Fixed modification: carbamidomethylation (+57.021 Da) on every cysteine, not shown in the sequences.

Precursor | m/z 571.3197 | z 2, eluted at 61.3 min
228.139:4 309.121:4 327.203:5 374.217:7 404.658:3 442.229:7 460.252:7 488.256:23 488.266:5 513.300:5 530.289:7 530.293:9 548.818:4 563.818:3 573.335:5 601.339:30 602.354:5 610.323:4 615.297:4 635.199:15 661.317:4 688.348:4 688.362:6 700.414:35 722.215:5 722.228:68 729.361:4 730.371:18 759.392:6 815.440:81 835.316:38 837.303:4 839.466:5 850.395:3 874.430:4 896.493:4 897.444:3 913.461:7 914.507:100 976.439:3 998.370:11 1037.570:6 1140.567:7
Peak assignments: [(374.22, "y3+"), (488.26, "y4+"), (601.34, "y5+"), (700.41, "y6+"), (815.44, "y7+"), (914.51, "y8+"), (228.14, "b2+"), (327.20, "b3+"), (442.23, "b4+"), (839.47, "b8+"), (896.49, "y8-H2O+")]
Likeliest peptide: NIVDVLNAQR
Confidence in the match: 0.99
Theoretical neutral mass: 1140.6251 Da
Measured neutral mass: 1140.625 Da
Order taken from the database: N1-I2, Q9-R10

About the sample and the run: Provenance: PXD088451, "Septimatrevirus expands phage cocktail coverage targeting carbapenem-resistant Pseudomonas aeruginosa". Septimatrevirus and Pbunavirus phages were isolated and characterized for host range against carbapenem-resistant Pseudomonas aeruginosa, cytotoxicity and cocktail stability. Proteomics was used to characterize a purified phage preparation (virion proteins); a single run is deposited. Digestion: trypsin. The peptides were measured on timsTOF HT.